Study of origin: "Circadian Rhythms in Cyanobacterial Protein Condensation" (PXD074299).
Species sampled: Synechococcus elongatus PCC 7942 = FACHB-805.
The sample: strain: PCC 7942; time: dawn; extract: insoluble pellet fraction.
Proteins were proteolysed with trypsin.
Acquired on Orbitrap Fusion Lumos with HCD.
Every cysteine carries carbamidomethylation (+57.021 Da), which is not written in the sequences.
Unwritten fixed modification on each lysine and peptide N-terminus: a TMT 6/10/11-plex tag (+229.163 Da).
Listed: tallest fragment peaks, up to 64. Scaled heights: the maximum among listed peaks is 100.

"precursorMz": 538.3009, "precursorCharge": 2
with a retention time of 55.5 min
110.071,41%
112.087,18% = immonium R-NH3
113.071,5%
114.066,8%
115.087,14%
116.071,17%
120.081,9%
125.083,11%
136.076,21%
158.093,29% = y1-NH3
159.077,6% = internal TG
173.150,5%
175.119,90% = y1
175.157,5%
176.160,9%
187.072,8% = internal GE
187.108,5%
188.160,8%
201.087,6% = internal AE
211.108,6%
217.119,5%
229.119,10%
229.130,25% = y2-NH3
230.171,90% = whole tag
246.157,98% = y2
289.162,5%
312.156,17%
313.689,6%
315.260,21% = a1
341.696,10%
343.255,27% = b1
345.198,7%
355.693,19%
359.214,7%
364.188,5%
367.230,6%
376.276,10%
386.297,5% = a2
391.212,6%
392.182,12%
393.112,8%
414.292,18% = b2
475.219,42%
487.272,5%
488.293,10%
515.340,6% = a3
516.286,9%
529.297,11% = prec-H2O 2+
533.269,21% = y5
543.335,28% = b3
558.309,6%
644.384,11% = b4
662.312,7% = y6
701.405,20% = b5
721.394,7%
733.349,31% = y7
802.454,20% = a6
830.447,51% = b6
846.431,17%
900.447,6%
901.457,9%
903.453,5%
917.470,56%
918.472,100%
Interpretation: LAETGEAR
Certainty: 99%
Elemental formula: C42[13C]4H79N12[15N]O16; Theoretical neutral mass: 1074.5872 Da; Intensity explained: 53%; Cleavages seen: 7 of 7; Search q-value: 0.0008; Measured neutral mass: 1074.587 Da; Residues the ladder does not order: none